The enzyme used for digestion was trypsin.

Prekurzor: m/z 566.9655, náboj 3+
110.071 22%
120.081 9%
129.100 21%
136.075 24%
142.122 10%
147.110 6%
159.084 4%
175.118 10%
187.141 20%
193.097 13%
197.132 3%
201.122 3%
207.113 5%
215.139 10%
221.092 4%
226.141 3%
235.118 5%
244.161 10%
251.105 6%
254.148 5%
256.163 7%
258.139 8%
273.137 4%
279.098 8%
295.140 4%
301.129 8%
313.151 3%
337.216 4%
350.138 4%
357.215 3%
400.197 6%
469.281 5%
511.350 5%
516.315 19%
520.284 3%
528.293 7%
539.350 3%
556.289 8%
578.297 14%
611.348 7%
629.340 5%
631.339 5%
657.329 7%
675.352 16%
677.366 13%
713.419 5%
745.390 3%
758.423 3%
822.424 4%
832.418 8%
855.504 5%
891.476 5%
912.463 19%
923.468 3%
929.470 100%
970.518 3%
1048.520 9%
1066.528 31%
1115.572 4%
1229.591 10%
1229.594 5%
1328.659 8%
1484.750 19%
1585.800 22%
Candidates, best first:
1. ITGVVYHPSNN[Deamidated]ELVR 0.98
PTMs: deamidation on N11
Molecular formula: C75H119N21O24
Calculated monoisotopic mass: 1697.8737 Da
Neutral mass: 1697.875 Da
Residues the ladder does not order: G3-V4, E12-V14
Peak annotations: 110.071 is H immonium | 136.075 is Y immonium | 175.118 is y1 | 197.132 is b2-H2O | 215.139 is b2 | 235.118 is internal HP | 254.148 is b3-H2O | 256.163 is internal GVV | 273.137 is internal YH-CO | 301.129 is internal YH | 357.215 is internal TGVV | 400.197 is internal VYH | 516.315 is y4 | 631.339 is y5 | 745.390 is y6 | 832.418 is y7 | 929.470 is y8 | 1048.520 is y9-H2O | 1066.528 is y9 | 1229.591 is y10 | 1328.659 is y11 | 1484.750 is y13 | 1585.800 is y14